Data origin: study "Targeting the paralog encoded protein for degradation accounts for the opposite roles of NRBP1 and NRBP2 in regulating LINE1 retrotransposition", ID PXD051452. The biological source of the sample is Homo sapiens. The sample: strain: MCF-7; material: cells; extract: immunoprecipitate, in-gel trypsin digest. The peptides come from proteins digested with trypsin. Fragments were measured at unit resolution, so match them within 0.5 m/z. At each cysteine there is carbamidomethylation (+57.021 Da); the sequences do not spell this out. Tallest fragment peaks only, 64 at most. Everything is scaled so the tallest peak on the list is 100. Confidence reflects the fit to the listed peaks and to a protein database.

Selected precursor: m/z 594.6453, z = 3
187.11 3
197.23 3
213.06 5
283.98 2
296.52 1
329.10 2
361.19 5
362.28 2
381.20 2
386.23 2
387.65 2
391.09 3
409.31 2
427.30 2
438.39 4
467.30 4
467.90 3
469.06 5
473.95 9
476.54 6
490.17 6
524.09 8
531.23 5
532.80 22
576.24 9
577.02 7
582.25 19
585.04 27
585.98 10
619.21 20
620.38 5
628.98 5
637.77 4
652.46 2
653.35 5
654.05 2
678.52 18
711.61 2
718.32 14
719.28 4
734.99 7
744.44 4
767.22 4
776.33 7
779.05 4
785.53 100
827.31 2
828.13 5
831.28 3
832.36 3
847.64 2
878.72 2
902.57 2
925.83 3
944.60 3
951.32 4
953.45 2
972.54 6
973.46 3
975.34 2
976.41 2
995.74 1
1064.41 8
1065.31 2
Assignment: LVTLVHCQLVEEEGR
Match confidence: 99%
Modified residues: only the fixed ones; Monoisotopic mass: 1780.9142 Da; Precursor error: -0.1 ppm; Intensity explained: 58%; Backbone bonds with an ion: 9 of 14; Source protein: Roquin-1 (RC3H1, Q5TC82); Protein positions: 137-151; Order taken from the database: L1-V2, H6-Q8, E13-R15
Matched peaks:
y3	361.19
y4	490.17
y5	619.21
y6	718.32
y7	831.28
y10++	628.98
y11++	678.52
y12++	734.99
y13++	785.53
b2	213.06
b4	427.30
b9	1064.41
b9++	532.80
b10++	582.25
b4-H2O	409.31
y13+++ or b9-H2O++	524.09
y5 M+1	620.38
y6 M+1	719.28
b9 M+1	1065.31